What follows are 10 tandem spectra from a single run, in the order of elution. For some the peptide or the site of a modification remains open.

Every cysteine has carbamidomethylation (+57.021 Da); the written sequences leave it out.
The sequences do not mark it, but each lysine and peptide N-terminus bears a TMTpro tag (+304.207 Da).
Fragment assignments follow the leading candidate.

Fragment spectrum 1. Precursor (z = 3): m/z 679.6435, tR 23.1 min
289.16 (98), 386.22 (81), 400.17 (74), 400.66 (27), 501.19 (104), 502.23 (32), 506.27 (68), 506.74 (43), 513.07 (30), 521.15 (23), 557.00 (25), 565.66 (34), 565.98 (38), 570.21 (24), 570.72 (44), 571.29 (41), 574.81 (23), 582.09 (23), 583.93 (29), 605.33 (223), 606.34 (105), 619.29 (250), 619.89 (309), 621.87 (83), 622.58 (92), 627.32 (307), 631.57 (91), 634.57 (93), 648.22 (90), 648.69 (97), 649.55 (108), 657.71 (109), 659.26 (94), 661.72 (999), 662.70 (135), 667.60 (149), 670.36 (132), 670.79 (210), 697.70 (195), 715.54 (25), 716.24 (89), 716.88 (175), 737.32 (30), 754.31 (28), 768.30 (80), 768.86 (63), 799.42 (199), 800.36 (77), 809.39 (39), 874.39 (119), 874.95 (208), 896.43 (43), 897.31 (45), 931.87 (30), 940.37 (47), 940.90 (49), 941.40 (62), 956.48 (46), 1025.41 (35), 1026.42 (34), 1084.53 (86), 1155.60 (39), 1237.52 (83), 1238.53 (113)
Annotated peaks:
289.16 y3+ +GGR
501.19 y5+ +PD
809.39 y9+
1025.41 y11+ +ES
1237.52 y13+ +PD
619.29 y13++
716.24 y15++ +GH
605.33 b4+
799.42 b6+ +GH
400.17 b6++
506.27 b8++ +PD
768.30 b14++
874.39 b16++ +PD
386.22 y4-H2O+
502.23 y5+ M+1
606.34 b4+ M+1
800.36 b6+ M+1
Best match: GAGDGHPDESGGGHPDGGR with an M+1 precursor - 0.99

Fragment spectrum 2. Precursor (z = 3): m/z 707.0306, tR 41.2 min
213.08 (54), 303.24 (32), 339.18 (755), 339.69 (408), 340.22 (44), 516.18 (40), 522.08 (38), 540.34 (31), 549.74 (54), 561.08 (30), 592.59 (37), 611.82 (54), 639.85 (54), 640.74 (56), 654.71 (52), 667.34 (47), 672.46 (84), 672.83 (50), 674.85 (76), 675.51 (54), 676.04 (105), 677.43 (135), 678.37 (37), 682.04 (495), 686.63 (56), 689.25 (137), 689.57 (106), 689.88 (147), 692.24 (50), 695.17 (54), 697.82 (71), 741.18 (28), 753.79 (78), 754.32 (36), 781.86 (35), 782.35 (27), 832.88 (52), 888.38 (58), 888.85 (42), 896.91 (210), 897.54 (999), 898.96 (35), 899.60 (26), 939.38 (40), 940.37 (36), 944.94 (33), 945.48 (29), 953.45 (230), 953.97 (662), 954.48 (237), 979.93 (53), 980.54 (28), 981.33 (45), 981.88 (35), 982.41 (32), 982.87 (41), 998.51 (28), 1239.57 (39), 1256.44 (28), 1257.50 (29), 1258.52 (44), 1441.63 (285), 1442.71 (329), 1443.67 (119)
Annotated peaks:
213.08 y2+ +HG
897.54 y9+
998.51 y10+ +T
1257.50 y13+ +TSA
672.83 y14++ +S
1441.63 y15+ +P
677.43 b3+ +RTD
339.18 b3++
639.85 b10++
689.25 b11++ +V
781.86 b13++ +QG
896.91 b15++ +TE
953.97 b16++ +I
682.04 b17+++ +H
945.48 b6-NH3+
676.04 b17-H2O+++ or b17-NH3+++
678.37 b3+ M+1
Best match: RTDPSTSATGVQGTEIHG with an M+1 precursor - 0.99

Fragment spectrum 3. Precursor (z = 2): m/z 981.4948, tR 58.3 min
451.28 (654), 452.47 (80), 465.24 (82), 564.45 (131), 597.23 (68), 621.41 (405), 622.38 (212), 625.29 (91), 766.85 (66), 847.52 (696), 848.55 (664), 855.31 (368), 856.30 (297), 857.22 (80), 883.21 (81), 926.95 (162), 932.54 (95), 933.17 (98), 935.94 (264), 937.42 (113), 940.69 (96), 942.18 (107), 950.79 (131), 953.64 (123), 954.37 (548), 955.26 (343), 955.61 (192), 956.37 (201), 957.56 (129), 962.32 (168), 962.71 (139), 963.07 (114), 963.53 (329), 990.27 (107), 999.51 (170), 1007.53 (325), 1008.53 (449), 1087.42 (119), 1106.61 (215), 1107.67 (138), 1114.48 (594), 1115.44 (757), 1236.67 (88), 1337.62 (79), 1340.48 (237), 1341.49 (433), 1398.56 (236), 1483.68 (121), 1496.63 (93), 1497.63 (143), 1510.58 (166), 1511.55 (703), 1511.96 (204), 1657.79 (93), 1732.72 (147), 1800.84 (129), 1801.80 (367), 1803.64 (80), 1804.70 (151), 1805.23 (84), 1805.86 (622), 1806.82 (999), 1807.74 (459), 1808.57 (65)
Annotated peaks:
451.28 y1+ +K
564.45 y2+ +I
621.41 y3+ +G
847.52 y5+ +PE
1007.53 y6+ +C
1106.61 y7+ +V
1496.63 y10+ +CTE
465.24 b1+ +C
625.29 b2+ +C
855.31 b4+ +TE
954.37 b5+ +V
1114.48 b6+ +C
1340.48 b8+ +PE
1510.58 b10+ +GI
597.23 a2+
452.47 y1+ M+1
622.38 y3+ M+1
955.26 b5+ M+1
1107.67 y7+ M+1
Best match: CCTEVCPEGIK with an M+1 precursor - 0.99

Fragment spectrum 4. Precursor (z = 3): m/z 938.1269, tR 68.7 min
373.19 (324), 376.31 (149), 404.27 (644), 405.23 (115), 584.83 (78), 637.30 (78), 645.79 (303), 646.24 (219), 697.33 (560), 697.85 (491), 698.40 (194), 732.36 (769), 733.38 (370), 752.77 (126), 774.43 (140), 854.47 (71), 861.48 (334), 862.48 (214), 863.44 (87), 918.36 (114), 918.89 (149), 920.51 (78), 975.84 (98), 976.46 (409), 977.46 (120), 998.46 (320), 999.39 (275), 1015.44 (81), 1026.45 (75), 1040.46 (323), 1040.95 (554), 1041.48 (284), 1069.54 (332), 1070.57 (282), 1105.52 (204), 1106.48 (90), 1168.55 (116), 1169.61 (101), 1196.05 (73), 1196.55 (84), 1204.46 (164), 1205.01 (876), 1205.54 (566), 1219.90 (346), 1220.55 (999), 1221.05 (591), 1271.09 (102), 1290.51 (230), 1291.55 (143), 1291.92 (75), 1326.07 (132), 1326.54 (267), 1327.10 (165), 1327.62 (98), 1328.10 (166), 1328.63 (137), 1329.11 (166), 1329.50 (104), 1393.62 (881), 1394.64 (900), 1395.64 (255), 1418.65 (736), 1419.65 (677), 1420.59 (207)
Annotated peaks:
373.19 y3+ +TPR
732.36 y6+ +PFD
998.46 y8+ +HE
1069.54 y9+ +A
1168.55 y10+ +V
584.83 y10++
1393.62 y12+ +PQ
697.33 y12++
918.89 y16++
1205.01 y21++
404.27 b1+ +V
774.43 b4+ +PSW
1105.52 b7+ +SDE
1290.51 b9+ +NA
1418.65 b10+ +Q
1040.95 b16++
1220.55 b19++ +PFD
1271.09 b20++ +T
376.31 a1+
861.48 b5+ or y7+
975.84 y17++ or b15++
405.23 b1+ M+1
733.38 y6+ M+1
1070.57 y9+ M+1
1106.48 b7+ M+1
1169.61 y10+ M+1
1291.55 b9+ M+1
1394.64 y12+ M+1
1419.65 b10+ M+1
Best match: VPSWSDENAQPQVAHEPFDTPR with an M+1 precursor - 0.50; VPSWSDENAQ[+0.9840]PQVAHEPFDTPR - 0.20; VPSWSDEN[+0.9840]AQPQVAHEPFDTPR - 0.15; VPSWSDENAQPQ[+0.9840]VAHEPFDTPR - 0.15
Either deamidation, or the instrument picked a heavier isotope.

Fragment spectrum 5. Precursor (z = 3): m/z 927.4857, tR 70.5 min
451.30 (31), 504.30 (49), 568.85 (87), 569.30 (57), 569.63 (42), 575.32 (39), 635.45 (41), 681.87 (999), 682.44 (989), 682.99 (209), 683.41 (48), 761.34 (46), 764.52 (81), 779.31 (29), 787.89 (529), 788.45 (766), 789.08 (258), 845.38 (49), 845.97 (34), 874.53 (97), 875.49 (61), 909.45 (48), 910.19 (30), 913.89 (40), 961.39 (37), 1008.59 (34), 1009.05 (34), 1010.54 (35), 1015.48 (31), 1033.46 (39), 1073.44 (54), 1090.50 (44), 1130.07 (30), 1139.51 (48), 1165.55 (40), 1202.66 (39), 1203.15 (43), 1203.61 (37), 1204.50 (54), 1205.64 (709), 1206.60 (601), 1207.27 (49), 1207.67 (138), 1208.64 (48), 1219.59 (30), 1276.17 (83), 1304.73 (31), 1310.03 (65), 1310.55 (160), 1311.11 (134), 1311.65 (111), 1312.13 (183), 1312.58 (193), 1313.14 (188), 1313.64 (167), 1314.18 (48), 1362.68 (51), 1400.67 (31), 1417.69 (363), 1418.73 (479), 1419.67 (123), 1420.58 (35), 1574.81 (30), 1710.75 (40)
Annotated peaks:
451.30 y1+ +K
635.45 y3+ +LA
764.52 y4+ +E
568.85 y7++ +TRD
1362.68 y9+ +PE
681.87 y9++
1574.81 y11+ +PD
787.89 y11++
845.38 y12++ +D
910.19 y13++ +E
1202.66 y18++
504.30 b2+ +AQ
575.32 b3+ +A
761.34 b4+ +W
874.53 b5+ +L
961.39 b6+ +S
1090.50 b7+ +E
1205.64 b8+ +D
1417.69 b10+ +PD
1008.59 b15++
1400.67 b10-NH3+
875.49 b5+ M+1
1206.60 b8+ M+1
Best match: AQAWLSEDPDPETRDELAK with an M+1 precursor - 0.99

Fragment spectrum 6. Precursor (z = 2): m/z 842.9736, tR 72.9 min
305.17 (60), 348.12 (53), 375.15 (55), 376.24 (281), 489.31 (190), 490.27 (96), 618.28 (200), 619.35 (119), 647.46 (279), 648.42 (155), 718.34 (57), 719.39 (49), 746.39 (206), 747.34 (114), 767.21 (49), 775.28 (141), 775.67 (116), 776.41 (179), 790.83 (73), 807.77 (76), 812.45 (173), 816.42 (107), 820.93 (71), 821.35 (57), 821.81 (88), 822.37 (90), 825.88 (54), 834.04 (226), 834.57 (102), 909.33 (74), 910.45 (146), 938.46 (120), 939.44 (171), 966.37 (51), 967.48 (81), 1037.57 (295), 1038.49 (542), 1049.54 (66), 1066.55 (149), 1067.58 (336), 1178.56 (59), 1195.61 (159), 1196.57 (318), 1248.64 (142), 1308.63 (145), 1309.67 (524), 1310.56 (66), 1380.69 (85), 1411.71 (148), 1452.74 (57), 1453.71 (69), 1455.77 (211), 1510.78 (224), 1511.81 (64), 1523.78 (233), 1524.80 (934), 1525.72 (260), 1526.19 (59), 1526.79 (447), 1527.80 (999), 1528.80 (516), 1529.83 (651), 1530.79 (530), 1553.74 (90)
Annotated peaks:
647.46 y5+
718.34 y6+ +A
775.28 y7+ +G
938.46 y8+ +Y
1067.58 y9+ +Q[+0.9840]
1196.57 y10+ +E
1309.67 y11+ +L
376.24 b1+ +A
489.31 b2+ +L
618.28 b3+ +E
910.45 b5+ +Q[+0.9840]Y
967.48 b6+ +G
1038.49 b7+ +A
1248.64 b9+ +PI
1411.71 b10+ +Y
1510.78 b11+ +V
1049.54 y9-H2O+
1178.56 y10-H2O+
348.12 a1+
834.04 prec-H2O++
648.42 y5+ M+1
1310.56 y11+ M+1
1511.81 b11+ M+1
Best match: ALEQ[+0.9840]YGAPIYVR - 0.55; ALEQYGAPIYVR with an M+1 precursor - 0.35
Either deamidation, or the instrument picked a heavier isotope.

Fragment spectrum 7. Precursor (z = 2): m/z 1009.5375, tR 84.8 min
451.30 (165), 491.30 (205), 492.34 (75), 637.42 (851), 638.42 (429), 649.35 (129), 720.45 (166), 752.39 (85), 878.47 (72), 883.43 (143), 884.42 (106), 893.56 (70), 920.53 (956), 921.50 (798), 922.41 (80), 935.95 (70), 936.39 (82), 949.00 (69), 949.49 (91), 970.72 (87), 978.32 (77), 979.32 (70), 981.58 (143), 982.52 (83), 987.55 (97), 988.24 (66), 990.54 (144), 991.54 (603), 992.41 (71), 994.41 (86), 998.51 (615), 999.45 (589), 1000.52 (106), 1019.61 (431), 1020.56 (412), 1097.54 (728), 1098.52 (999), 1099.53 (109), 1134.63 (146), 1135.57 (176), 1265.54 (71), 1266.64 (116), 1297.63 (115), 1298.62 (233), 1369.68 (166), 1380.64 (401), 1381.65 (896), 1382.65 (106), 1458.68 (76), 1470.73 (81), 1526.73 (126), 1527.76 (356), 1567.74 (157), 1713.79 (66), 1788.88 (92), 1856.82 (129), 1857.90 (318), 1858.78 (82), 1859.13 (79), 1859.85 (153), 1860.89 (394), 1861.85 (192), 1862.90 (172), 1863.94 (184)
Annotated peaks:
451.30 y1+ +K
637.42 y2+ +W
752.39 y3+ +D
920.53 y5+ +PA
1019.61 y6+ +V
1134.63 y7+ +D
1297.63 y8+ +Y
1526.73 y11+ +GTA
491.30 b1+ +W
649.35 b3+ +GT
720.45 b4+ +A
883.43 b5+ +Y
998.51 b6+ +D
1097.54 b7+ +V
1265.54 b9+ +PA
1380.64 b10+ +D
492.34 b1+ M+1
638.42 y2+ M+1
Best match: WGTAYDVPADWK with an M+1 precursor - 0.99

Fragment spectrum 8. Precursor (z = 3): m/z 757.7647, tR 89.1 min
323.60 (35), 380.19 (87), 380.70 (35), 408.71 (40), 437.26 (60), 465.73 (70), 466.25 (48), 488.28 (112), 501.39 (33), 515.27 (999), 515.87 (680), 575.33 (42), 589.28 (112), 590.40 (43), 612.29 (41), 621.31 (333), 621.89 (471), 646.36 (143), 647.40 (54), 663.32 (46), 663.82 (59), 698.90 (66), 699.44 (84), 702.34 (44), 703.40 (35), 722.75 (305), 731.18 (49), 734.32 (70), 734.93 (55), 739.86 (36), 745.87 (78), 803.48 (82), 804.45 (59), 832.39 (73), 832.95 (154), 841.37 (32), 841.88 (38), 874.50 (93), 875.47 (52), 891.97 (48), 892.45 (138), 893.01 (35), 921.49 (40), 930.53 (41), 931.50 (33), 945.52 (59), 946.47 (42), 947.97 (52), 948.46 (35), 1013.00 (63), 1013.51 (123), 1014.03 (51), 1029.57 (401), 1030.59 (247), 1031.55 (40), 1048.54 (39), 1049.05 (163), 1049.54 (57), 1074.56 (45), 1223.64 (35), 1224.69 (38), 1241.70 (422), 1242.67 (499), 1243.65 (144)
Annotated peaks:
488.28 y4+
589.28 y5+ +T
702.34 y6+ +I
803.48 y7+ +T
874.50 y8+ +A
945.52 y9+ +A
1241.70 y13+
621.31 y13++
575.33 b3+ +AQA
646.36 b4+ +A
380.19 b5++ +L
930.53 b7+ +GN
1029.57 b8+ +V
515.27 b8++
698.90 b13++
892.45 b17++
1013.51 b19++ +EL
1049.05 b20++ +A
1223.64 y13-H2O+
1224.69 y13-NH3+
832.95 b16-H2O++ or b16-NH3++
647.40 b4+ M+1
875.47 y8+ M+1
946.47 y9+ M+1
1030.59 b8+ M+1
Best match: AQAALGNVPAGAAATITELAR with an M+1 precursor - 0.98

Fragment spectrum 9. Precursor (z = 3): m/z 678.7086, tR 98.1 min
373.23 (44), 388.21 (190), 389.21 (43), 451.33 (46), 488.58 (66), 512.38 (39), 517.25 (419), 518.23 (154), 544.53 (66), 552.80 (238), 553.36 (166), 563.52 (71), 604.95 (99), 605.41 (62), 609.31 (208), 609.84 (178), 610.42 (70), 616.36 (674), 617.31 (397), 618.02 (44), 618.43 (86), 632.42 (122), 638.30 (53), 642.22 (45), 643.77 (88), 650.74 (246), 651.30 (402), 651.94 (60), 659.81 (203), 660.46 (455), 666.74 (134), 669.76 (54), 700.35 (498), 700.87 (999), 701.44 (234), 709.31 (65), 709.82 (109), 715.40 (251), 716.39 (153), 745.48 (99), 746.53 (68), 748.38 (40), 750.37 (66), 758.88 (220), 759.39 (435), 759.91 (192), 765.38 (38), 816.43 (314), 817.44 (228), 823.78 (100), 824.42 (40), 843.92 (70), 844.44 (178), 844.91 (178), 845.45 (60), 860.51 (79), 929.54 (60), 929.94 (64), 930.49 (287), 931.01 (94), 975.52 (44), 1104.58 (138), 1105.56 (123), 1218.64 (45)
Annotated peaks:
388.21 y3+ +NVR
517.25 y4+ +E
616.36 y5+ +V
715.40 y6+ +V
816.43 y7+ +T
929.54 y8+ +L
632.42 b3+ +LDV
745.48 b4+ +L
860.51 b5+ +D
975.52 b6+ +D
1104.58 b7+ +E
552.80 b7++
609.31 b8++ +L
659.81 b9++ +T
709.82 b10++ +V
759.39 b11++ +V
823.78 b12++ +E
930.49 b14++ +NV
700.35 b10-H2O++
389.21 y3+ M+1
518.23 y4+ M+1
716.39 y6+ M+1
Best match: LDVLDDELTVVENVR with an M+1 precursor - 0.99

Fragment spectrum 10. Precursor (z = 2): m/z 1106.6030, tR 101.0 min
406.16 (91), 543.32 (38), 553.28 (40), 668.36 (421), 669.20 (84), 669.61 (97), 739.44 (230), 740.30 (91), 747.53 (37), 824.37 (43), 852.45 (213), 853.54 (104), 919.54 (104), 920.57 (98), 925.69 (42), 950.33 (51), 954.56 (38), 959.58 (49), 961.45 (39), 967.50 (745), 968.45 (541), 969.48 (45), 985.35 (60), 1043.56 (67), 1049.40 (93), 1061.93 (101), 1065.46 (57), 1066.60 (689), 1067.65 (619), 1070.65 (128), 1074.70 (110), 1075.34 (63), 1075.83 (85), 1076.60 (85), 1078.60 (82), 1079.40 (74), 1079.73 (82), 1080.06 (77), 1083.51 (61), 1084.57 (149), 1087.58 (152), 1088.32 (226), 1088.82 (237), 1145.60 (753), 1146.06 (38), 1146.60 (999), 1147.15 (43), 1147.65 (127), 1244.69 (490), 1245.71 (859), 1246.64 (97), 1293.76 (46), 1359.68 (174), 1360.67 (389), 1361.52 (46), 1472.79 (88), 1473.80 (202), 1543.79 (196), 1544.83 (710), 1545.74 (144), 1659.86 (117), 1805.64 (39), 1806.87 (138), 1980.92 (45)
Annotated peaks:
543.32 y5+
747.53 y7+ +GF
919.54 y9+ +TA
1145.60 y11+ +PE
1244.69 y12+ +V
1359.68 y13+ +D
1472.79 y14+ +I
1543.79 y15+ +A
406.16 b1+ +T
553.28 b2+ +F
668.36 b3+ +D
739.44 b4+ +A
852.45 b5+ +I
967.50 b6+ +D
1066.60 b7+ +V
824.37 a5+
669.20 b3+ M+1
740.30 b4+ M+1
853.54 b5+ M+1
968.45 b6+ M+1
Best match: TFDAIDVPETAGFLALAR with an M+1 precursor - 0.99

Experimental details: The sample comes from Streptomyces formicae. Sample conditions: material: whole-cell biomass; medium: SFM agar; time: 5 days growth. Proteolysis: trypsin. Acquisition details: instrument Orbitrap Eclipse, fragmentation CID. The fragment scans are low resolution (about ±0.5 m/z).